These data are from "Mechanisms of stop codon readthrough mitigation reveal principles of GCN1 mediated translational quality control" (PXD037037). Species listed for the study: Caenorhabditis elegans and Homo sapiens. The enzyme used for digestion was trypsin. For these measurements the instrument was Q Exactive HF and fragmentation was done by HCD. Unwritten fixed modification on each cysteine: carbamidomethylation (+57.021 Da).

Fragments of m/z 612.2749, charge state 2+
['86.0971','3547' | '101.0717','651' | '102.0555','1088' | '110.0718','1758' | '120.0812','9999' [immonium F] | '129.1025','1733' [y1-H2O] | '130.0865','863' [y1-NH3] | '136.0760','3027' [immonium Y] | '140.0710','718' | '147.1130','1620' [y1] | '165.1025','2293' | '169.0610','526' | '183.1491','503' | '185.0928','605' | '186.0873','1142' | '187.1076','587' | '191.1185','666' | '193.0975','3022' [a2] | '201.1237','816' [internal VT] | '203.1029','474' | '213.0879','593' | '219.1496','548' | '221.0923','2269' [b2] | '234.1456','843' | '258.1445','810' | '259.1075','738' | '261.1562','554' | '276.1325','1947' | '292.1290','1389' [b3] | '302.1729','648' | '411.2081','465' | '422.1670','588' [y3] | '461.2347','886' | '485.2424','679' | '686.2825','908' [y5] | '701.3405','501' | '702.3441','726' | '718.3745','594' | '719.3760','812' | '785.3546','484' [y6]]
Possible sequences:
#1 GYAFVTYCN[Deamidated]K [high]
Mods: deamidation on N9; Chemical formula: C56H78N12O17S; Error: +1.9 ppm; Cleavages seen: 6 of 9; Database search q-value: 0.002; Protein match: RRM domain-containing protein (hrpr-1, Q9NLD1); Neutral mass: 1222.535 Da; Order not shown by the fragments: G1-Y2, T6-Y7, C8-N9